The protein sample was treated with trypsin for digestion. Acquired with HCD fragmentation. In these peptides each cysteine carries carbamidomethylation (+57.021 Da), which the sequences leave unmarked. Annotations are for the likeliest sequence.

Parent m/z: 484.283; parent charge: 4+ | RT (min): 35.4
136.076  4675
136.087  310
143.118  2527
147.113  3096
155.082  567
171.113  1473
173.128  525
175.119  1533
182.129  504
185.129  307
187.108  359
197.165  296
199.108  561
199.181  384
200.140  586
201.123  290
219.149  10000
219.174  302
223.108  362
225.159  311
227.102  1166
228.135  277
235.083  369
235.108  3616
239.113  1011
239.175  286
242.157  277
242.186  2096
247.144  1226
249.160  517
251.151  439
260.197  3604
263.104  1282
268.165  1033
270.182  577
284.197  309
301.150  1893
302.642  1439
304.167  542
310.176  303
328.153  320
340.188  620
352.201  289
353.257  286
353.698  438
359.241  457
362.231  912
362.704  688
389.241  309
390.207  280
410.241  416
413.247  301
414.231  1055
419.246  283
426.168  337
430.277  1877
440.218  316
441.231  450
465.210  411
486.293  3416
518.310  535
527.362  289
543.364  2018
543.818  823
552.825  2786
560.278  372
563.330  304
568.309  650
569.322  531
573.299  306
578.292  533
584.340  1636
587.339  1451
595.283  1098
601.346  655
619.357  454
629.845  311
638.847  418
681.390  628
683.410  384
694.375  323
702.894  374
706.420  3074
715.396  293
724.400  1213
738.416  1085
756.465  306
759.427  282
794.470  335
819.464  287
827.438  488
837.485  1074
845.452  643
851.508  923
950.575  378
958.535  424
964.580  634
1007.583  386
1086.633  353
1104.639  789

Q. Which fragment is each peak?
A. 147.11 y1 | 260.20 y2 | 389.24 y3 | 486.29 y4 | 587.34 y5 | 724.40 y6 | 362.70 y6 2+ | 837.49 y7 | 419.25 y7 2+ | 950.58 y8 | 1007.58 y9 | 1104.64 y10 | 552.83 y10 2+ | 638.85 y12 2+ | 702.89 y13 2+ | 759.43 y14 2+ | 563.33 y16 3+ | 247.14 b2 | 304.17 b3 | 242.19 y2-H2O | 569.32 y5-H2O | 353.70 y6-H2O 2+ | 819.46 y7-H2O | 410.24 y7-H2O 2+ | 1086.63 y10-H2O | 543.82 y10-H2O 2+ | 629.85 y12-H2O 2+ | 694.38 y13-NH3 2+ | 219.15 a2 | 268.17 internal-PGL | 270.18 internal-VGI | 284.20 internal-GIL | 301.15 internal-KGD | 328.15 internal-TPE | 340.19 internal-PEL | 352.20 internal-LHT | 441.23 internal-TPEL | 465.21 internal-HTPE | 518.31 internal-PGLLH | 619.36 internal-PGLLHT

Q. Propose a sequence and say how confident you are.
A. FVGILKGDPGLLHTPELK (99%)